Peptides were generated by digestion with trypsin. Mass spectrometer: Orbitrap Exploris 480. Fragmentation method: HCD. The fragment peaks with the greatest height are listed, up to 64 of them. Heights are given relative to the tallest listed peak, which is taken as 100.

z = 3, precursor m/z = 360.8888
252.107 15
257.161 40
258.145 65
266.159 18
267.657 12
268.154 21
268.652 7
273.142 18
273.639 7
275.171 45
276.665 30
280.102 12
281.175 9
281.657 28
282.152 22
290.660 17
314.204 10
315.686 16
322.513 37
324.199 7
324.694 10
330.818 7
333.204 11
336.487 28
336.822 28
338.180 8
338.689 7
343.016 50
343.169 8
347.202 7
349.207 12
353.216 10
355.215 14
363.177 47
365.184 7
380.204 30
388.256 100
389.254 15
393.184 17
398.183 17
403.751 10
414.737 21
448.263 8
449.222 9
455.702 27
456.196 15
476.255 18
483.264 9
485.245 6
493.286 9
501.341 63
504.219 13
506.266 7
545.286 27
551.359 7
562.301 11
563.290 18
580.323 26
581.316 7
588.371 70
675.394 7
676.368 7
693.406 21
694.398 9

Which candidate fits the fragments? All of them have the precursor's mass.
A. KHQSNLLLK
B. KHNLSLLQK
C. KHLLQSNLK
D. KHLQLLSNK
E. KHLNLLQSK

Answer: B

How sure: high
Fragment assignments:
| m/z | ion |
|---|---|
| 252.107 | HN internal |
| 257.161 | y(2)-H2O |
| 258.145 | y(2)-NH3 |
| 266.159 | b(2) |
| 275.171 | y(2) |
| 281.657 | b(5)-H2O++ |
| 282.152 | b(5)-NH3++ |
| 290.660 | b(5)++ |
| 338.689 | b(6)-NH3++ |
| 347.202 | b(6)++ |
| 355.215 | parent-NH3+++ |
| 363.177 | b(3)-NH3 |
| 380.204 | b(3) |
| 388.256 | y(3) |
| 403.751 | b(7)++ |
| 476.255 | b(4)-NH3 |
| 493.286 | b(4) |
| 501.341 | y(4) |
| 562.301 | b(5)-H2O |
| 563.290 | b(5)-NH3 |
| 580.323 | b(5) |
| 588.371 | y(5) |
| 675.394 | b(6)-H2O |
| 676.368 | b(6)-NH3 |
| 693.406 | b(6) |